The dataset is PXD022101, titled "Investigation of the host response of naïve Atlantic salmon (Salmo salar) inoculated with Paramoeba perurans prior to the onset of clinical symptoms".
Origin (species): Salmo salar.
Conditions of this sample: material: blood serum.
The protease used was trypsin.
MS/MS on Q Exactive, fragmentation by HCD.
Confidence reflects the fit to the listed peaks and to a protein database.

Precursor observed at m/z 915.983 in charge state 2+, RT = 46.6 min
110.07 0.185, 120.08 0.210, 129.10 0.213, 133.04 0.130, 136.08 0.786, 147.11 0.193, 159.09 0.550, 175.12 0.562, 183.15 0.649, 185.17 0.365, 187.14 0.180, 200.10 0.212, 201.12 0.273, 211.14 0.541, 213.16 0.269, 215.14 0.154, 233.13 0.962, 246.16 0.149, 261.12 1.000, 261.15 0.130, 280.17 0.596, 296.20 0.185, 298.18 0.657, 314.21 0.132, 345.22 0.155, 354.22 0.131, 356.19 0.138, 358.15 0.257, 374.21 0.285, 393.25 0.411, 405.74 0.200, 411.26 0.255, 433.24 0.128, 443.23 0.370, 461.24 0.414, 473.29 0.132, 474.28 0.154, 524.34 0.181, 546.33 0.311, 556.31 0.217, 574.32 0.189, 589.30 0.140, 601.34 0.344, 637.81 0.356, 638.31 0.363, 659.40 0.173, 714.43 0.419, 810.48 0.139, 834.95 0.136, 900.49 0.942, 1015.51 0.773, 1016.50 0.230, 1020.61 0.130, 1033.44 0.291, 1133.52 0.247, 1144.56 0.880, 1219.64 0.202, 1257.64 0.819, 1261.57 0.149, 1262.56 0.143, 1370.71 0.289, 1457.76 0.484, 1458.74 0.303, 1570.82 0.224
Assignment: YPLSLLEDGELGAQVAR
How sure: near certain
Calculated monoisotopic mass: 1829.9523 Da; Explained intensity: 66%; Bond coverage: 13 of 16; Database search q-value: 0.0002; Neutral mass: 1829.951 Da
Assigned peaks: 136.08 (imm Y) | 175.12 (y1) | 183.15 (int(PL-CO)) | 200.10 (int(AQ)) | 201.12 (int(LS)) | 211.14 (int(PL)) | 233.13 (a2) | 246.16 (y2) | 261.12 (b2) | 280.17 (int(PLS-H2O)) | 296.20 (int(LSL-H2O)) | 298.18 (int(PLS)) | 314.21 (int(LSL)) | 345.22 (y3) | 356.19 (b3-H2O) | 374.21 (b3) | 411.26 (int(PLSL)) | 433.24 (a4) | 443.23 (b4-H2O) | 461.24 (b4) | 473.29 (y4) | 524.34 (int(PLSLL)) | 546.33 (a5) | 556.31 (b5-H2O) | 574.32 (b5) | 601.34 (y6) | 714.43 (y7) | 900.49 (y9) | 1015.51 (y10) | 1144.56 (y11) | 1257.64 (y12) | 1457.76 (y14)